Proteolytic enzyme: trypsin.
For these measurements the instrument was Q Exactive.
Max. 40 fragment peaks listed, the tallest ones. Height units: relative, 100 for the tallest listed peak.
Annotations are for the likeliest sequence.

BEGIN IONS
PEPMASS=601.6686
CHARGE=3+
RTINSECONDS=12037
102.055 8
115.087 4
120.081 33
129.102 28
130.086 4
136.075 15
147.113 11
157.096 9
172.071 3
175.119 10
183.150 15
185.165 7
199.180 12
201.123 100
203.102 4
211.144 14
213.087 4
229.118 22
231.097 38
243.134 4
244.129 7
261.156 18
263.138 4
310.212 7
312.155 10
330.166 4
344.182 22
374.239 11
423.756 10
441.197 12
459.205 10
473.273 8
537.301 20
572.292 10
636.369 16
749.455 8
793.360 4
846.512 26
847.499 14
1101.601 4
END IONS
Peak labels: none made
Proposed peptide: no confident match